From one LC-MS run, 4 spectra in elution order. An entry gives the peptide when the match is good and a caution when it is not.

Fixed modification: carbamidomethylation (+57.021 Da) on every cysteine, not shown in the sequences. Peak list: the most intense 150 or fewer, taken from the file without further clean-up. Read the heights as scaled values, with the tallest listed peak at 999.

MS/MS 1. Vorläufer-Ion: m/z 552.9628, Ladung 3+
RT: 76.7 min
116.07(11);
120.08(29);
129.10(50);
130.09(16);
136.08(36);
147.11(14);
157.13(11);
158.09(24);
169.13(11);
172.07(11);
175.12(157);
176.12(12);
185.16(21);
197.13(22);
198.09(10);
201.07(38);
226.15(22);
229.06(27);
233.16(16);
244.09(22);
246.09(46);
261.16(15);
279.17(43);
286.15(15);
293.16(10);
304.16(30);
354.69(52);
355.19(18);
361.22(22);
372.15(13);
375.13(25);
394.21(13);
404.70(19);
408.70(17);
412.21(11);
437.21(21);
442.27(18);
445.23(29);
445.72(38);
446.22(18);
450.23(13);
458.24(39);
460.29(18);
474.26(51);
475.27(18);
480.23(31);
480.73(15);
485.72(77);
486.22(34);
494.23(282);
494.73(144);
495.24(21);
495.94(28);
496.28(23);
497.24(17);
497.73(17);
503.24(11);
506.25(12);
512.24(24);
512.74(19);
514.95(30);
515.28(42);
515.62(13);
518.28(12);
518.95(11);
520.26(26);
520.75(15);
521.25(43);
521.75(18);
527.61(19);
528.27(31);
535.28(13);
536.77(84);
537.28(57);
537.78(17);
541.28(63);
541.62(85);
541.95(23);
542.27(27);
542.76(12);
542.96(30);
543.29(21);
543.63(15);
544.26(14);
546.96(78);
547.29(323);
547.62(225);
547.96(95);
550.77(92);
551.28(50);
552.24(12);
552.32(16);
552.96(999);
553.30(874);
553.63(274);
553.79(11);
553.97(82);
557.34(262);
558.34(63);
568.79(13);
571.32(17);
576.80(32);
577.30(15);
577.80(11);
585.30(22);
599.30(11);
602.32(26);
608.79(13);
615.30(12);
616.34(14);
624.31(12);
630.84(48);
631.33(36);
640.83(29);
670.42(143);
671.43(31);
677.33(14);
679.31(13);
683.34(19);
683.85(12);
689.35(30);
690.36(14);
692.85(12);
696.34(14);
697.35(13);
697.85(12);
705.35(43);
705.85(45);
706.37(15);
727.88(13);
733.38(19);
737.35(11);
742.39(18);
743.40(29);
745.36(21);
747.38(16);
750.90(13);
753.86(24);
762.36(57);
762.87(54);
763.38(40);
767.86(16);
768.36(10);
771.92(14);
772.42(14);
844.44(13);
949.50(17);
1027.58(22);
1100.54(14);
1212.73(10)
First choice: NGPKPIAVGDLPVSVR, carrying a calcium ion in place of two protons (+37.947 Da) at an undetermined site (prob. 0.90)
Protein match: 6-phospho-beta-glucosidase (BATR1942_17235, A0ABM5M2X5)
Location: 362-377
Fragment matches: y1-17 158.09, internal PV-28 169.13, b2 172.07, y1 175.12, y1+i 176.12, internal PV 197.13, internal PK 226.15, y5(2+) 279.17, y3 361.22, y4-18 442.27, y4 460.29, b10-17(2+) 485.72, b10-17(2+)+i 486.22, b10(2+) 494.23, b10(2+)+i 494.73, b10(2+)+2i 495.24, y15(3+) 514.95, y15(3+)+i 515.28, y15(3+)+2i 515.62, p-18(3+) 546.96, p-17(3+) 547.29, p-17(3+)+i 547.62, p-17(3+)+2i 547.96, b11(2+) 550.77, b11(2+)+i 551.28, p(3+) 552.96, p(3+)+i 553.30, p(3+)+2i 553.63, p(3+)+3i 553.97, y5 557.34, y5+i 558.34, b12(2+) 599.30, y12(2+) 630.84, y12(2+)+i 631.33, y6 670.42, y6+i 671.43, b14-18(2+) 683.34, b14-18(2+)+i 683.85, b15-17(2+) 733.38, y14(2+) 743.40, y15(2+) 771.92, y15(2+)+i 772.42, b11 1100.54

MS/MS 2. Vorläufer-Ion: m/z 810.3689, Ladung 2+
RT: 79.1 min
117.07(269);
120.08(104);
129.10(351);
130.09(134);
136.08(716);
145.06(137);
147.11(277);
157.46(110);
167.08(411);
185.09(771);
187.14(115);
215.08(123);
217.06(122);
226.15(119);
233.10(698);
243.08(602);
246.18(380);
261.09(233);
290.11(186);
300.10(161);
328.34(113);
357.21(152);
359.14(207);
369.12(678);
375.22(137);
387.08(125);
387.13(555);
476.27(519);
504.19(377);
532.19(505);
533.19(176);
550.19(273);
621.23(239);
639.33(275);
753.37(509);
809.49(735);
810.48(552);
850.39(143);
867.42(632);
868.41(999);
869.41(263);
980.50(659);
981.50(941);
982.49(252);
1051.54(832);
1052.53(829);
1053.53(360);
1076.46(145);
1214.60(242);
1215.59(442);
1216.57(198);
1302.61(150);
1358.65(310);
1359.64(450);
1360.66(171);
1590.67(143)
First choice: EMGSYALN[Deamidated]NYTEVK (prob. 0.80); else EMGSYALNNYTEVK as its M+1 isotope (prob. 0.10)
Protein match: Aldehyde dehydrogenase (BATR1942_08325, A0ABM5LXD2)
Location: 474-487
Fragment matches (best match): internal GS-28 117.07, y1-18 129.10, y1-17 130.09, imm(Y) 136.08, internal GS 145.06, y1 147.11, a2 233.10, b2-18 243.08, y2 246.18, b2 261.09, a3 290.11, b3-18 300.10, y3-18 357.21, y3 375.22, b4-18 387.13, y4 476.27, b5-18 550.19, b6-18 621.23, y5 639.33, y6 753.37, y7-18 850.39, y7 868.41, y7+i 869.41, y8 981.50, y8+i 982.49, y9 1052.53, y9+i 1053.53, y10 1215.59, y11 1302.61, y12 1359.64

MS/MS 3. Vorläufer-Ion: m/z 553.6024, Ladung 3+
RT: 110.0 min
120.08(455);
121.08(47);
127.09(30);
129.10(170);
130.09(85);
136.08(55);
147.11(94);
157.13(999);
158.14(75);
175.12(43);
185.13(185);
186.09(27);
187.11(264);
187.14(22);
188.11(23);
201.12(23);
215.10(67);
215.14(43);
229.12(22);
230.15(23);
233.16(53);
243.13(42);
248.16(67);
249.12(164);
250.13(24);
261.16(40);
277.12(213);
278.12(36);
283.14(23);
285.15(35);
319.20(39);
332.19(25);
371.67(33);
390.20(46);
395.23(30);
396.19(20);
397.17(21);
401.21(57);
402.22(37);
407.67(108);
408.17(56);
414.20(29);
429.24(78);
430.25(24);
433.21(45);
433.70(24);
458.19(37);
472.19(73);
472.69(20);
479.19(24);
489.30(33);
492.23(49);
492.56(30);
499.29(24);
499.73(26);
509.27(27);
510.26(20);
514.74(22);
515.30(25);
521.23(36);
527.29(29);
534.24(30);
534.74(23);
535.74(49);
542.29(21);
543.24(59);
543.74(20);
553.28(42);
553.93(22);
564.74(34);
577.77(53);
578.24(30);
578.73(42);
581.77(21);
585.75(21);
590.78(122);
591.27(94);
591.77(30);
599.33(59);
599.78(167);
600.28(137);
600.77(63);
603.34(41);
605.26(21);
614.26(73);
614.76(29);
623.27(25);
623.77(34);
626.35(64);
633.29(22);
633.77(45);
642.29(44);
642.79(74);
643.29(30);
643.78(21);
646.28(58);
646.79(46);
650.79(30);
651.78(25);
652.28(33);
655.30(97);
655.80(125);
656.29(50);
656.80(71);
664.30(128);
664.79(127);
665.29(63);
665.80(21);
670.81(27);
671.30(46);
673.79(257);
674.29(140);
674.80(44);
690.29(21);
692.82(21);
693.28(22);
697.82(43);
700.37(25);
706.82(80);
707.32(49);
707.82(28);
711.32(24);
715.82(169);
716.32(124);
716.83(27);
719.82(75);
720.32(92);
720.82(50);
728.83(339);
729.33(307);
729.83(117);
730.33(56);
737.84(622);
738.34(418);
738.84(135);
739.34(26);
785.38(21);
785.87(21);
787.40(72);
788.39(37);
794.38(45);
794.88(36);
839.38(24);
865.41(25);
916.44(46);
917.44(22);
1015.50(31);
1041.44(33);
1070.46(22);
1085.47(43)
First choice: AIFEISDEINGLATK, carrying a calcium ion in place of two protons (+37.947 Da) at an undetermined site (prob. 0.90)
Protein match: Dihydrolipoamide acetyltransferase component of pyruvate dehydrogenase complex (BATR1942_05070, A0ABM5LW19)
Location: 330-344
Fragment matches: imm(F) 120.08, imm(F)+i 121.08, y1-18 129.10, y1-17 130.09, y1 147.11, a2 157.13, a2+i 158.14, b2 185.13, internal IS 201.12, internal EI-28 215.14, y2-18 230.15, internal IF-28 233.16, internal EI 243.13, y2 248.16, internal FE-28 249.12, internal FE-28+i 250.13, internal IF 261.16, internal FE 277.12, internal FE+i 278.12, internal ING 285.15, y3 319.20, b3 332.19, internal IFE 390.20, internal EING 414.20, y5 489.30, y13(3+) 492.23, y13(3+)+i 492.56, y9(2+) 499.73, y10-18(2+) 534.24, y10-18(2+)+i 534.74, y10(2+) 543.24, y10(2+)+i 543.74, y11-18(2+) 590.78, y11-17(2+) 591.27, y11-17(2+)+i 591.77, y11(2+) 599.78, y6 603.34, y12-18(2+) 655.30, y12-17(2+) 655.80, y12-17(2+)+i 656.29, y12(2+) 664.30, y13-18(2+) 728.83, y13-18(2+)+i 729.33, y13-18(2+)+2i 729.83, y13-18(2+)+3i 730.33, y13(2+) 737.84, y13(2+)+i 738.34, y13(2+)+2i 738.84, y13(2+)+3i 739.34, y14-18(2+) 785.38, y14-17(2+) 785.87, y14(2+) 794.38, y14(2+)+i 794.88, y10 1085.47

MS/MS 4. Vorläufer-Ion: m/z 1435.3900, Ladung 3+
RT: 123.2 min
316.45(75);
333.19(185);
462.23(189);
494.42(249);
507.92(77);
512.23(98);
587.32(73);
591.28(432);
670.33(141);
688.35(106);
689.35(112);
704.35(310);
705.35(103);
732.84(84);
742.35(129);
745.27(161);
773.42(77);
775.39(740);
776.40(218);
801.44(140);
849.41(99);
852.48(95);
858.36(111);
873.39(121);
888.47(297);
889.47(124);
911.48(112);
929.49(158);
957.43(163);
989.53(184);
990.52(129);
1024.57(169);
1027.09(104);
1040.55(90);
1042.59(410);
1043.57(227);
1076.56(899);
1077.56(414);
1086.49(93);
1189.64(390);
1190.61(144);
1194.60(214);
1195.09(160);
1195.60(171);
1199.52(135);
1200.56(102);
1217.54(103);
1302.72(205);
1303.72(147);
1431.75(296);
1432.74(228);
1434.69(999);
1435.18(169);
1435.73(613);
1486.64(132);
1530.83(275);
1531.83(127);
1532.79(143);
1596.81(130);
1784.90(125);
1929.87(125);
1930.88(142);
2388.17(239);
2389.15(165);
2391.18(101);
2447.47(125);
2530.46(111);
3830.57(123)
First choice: TTDVTGIIQLPEGVEMVMPGDNTEMIVELISTIAIEEGTR as its M+2 isotope (prob. 0.90)
Elemental formula: C184H309N45O66S3
Calculated monoisotopic mass: 4301.1368 Da
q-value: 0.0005
Protein match: Elongation factor Tu (tuf, A0ABN3ZL50)
Location: 337-376
Fragment matches: y3 333.19, y4 462.23, internal PEGVE 512.23, y5 591.28, b7-18 670.33, b7 688.35, b7+i 689.35, y6 704.35, y6+i 705.35, y7 775.39, y7+i 776.40, b8 801.44, y8 888.47, y8+i 889.47, b9-18 911.48, b9 929.49, y9 989.53, b10-18 1024.57, b10 1042.59, y10 1076.56, y10+i 1077.56, y11 1189.64, y22(2+) 1194.60, y22(2+)+i 1195.09, y22(2+)+2i 1195.60, y12 1302.72, y12+i 1303.72, y13 1431.75, y13+i 1432.74, y14 1530.83, y14+i 1531.83, y22 2388.17

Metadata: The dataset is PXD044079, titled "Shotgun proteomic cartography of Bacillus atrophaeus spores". The biological material was derived from Bacillus atrophaeus ATCC 9372. Experimental condition: strain: ATCC 9372; material: spores; extract: SDS-PAGE single band, trypsin digest. enzyme=trypsin. MS instrument: Q Exactive HF.